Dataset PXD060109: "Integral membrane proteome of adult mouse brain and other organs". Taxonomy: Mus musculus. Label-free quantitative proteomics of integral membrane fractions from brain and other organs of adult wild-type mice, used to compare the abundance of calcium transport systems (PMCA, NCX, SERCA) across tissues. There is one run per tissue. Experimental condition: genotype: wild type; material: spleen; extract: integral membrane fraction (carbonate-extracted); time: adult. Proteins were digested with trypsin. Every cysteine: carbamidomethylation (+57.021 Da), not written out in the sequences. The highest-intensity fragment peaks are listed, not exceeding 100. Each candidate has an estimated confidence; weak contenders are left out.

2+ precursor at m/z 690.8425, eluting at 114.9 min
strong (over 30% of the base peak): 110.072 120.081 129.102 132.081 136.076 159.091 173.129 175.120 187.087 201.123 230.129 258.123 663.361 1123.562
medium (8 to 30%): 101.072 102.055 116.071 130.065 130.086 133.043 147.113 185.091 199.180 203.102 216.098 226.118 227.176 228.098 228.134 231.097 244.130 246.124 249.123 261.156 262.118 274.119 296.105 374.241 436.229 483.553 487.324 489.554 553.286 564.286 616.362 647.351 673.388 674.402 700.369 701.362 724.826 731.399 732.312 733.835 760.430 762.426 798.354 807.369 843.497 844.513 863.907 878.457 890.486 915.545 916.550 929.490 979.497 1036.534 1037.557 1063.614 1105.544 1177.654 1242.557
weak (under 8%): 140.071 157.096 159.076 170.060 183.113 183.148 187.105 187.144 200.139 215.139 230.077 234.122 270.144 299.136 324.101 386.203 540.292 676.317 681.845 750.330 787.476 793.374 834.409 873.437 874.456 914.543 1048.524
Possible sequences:
* AWSGTFDELLNK | 0.99
Mods: none | Error: -1.2 ppm | Matched intensity: 31% | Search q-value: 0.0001 | Species: Mus musculus | Measured neutral mass: 1379.670 Da | Order taken from the database: A1-W2
Ions assigned:
147.11  y1
261.16  y2
374.24  y3
487.32  y4
616.36  y5
731.40  y6
878.46  y7
979.50  y8
1036.53  y9
1123.56  y10
258.12  b2
129.10  y1-H2O
130.09  y1-NH3
244.13  y2-NH3
1105.54  y10-H2O
553.29  y10-H2O++
230.13  a2
681.85  p-H2O++
102.06  imm. E
120.08  imm. F
159.09  imm. W